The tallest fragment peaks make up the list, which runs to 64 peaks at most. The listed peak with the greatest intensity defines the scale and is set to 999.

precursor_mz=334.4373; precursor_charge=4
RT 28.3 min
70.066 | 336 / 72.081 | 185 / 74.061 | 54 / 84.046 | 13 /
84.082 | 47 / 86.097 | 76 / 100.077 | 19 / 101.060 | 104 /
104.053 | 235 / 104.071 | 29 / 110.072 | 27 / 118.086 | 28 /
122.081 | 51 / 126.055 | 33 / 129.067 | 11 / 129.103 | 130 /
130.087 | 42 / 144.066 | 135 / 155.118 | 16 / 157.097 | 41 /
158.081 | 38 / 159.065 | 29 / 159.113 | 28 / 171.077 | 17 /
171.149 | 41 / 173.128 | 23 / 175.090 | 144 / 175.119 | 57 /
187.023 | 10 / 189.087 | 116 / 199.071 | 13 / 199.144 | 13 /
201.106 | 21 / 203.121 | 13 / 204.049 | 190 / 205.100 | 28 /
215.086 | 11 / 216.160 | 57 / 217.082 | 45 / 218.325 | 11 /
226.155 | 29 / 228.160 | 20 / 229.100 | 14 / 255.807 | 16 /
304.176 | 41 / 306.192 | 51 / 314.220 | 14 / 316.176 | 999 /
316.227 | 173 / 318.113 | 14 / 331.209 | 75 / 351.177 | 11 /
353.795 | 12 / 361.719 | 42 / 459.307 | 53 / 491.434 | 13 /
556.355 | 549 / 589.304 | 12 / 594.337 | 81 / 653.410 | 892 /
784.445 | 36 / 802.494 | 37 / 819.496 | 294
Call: VVMADPKGKAYR
P(correct): 0.90
Could also be: none close
Modifications: none
Molecular formula: C59H99N17O16S
Theoretical neutral mass: 1333.7176 Da
Mass error: +1.8 ppm
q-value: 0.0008
Species: Homo sapiens
Precursor neutral mass: 1333.720 Da
Order not fixed by the main ion series: M3-P6, G8-Y11
Labelled peaks:
70.066,imm. P
72.081,imm. V
84.082,imm. K-NH3
104.053,imm. M
171.149,a2
175.119,y1
199.144,b2
314.220,int(KGK)
318.113,int(MAD)
361.719,y6++
594.337,y5

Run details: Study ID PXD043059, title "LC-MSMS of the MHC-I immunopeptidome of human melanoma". The sample was prepared from Homo sapiens. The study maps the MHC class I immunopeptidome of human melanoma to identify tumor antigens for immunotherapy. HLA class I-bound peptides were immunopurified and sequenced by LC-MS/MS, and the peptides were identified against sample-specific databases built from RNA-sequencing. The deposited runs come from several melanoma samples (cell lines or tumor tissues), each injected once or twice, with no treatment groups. Measurement was carried out with no protease digestion. MS/MS acquired on orbitrap.